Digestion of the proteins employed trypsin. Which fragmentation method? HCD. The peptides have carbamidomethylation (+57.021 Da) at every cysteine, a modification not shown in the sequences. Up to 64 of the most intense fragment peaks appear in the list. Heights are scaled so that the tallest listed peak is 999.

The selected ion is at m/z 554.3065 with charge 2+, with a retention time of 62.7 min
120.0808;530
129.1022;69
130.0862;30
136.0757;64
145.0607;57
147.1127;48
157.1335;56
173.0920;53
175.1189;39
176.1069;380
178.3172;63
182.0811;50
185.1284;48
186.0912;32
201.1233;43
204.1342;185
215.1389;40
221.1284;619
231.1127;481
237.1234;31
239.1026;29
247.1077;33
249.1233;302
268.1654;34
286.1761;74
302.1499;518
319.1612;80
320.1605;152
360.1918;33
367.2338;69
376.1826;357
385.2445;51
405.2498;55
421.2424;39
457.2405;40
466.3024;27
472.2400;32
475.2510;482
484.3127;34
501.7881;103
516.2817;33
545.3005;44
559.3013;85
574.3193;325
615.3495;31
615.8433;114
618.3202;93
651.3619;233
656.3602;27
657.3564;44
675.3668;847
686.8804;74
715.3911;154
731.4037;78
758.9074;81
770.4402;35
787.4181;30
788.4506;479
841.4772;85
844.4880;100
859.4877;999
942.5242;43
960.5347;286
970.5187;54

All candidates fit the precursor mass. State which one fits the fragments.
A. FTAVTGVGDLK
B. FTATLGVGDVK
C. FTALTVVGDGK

(C)
Matches among the b and y ions: 6 for A, 7 for B and 12 for C.

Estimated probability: 99%
Annotated peaks:
* 120.0808 = imm. F
* 129.1022 = y1-H2O
* 130.0862 = y1-NH3
* 147.1127 = y1
* 157.1335 = internal-AL-CO
* 173.0920 = internal-TA
* 185.1284 = internal-AL
* 201.1233 = internal-TV
* 204.1342 = y2
* 215.1389 = internal-LT
* 221.1284 = a2
* 231.1127 = b2-H2O
* 249.1233 = b2
* 268.1654 = internal-TAL-H2O
* 286.1761 = internal-TAL
* 302.1499 = b3-H2O
* 319.1612 = y3
* 320.1605 = b3
* 376.1826 = y4
* 385.2445 = internal-ALTV
* 421.2424 = y9-H2O^2+
* 457.2405 = y5-H2O
* 475.2510 = y5
* 516.2817 = b5-H2O
* 545.3005 = prec-H2O^2+
* 574.3193 = y6
* 615.3495 = b6-H2O
* 657.3564 = y7-H2O
* 675.3668 = y7
* 770.4402 = y8-H2O
* 788.4506 = y8
* 841.4772 = y9-H2O
* 859.4877 = y9
* 942.5242 = y10-H2O
* 960.5347 = y10